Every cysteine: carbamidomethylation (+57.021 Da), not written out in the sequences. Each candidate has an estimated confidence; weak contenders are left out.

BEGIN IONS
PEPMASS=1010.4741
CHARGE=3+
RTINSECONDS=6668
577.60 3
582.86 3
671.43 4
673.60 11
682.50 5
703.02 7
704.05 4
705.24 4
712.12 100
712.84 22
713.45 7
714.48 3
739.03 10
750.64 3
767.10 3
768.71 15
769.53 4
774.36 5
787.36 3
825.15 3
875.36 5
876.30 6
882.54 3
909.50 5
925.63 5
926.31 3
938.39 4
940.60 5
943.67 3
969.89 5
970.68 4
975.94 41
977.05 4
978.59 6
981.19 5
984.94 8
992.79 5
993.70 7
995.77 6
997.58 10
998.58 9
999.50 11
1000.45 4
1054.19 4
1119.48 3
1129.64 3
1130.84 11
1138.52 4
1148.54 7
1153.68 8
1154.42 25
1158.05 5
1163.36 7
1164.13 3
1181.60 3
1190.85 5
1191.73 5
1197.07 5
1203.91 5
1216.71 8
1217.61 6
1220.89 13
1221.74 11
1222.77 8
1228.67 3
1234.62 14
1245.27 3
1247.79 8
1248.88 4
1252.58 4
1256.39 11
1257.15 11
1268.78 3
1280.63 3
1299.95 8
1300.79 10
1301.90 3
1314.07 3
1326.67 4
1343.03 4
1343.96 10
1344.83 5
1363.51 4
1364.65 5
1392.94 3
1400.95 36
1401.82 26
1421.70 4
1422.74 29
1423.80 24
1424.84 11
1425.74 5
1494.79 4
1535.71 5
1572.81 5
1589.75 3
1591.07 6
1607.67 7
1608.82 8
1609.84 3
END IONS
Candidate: TQDSSADSCQTVTLIPGDGVGPELMHSVK (very strong)
Molecular formula: C125H205N35O48S2
Theoretical neutral mass: 3028.4118 Da
Mass error: -3.7 ppm
Matched intensity: 41%
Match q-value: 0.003
Measured neutral mass: 3028.400 Da
Fragment assignments:
712.12 y14 2+
739.03 b14-H2O 2+
768.71 y15 2+
774.36 b8-H2O
940.60 y8
975.94 y19 2+
997.58 y9
1153.68 y11
1181.60 b11
1220.89 y23 2+
1256.39 y24 2+
1268.78 y12
1299.95 y25 2+
1400.95 y27 2+
1422.74 y14
1423.80 y14 isotope
1494.79 b14
1535.71 y15
1607.67 b15
1608.82 b15 isotope

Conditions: Organism: Magallana gigas. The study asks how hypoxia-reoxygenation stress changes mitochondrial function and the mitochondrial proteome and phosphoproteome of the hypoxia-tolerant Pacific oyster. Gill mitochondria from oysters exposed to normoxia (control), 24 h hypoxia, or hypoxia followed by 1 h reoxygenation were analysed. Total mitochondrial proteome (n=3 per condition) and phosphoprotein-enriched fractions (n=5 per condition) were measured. Protease: trypsin. Fragmentation mode: CID. Fragment tolerance: 0.5 m/z.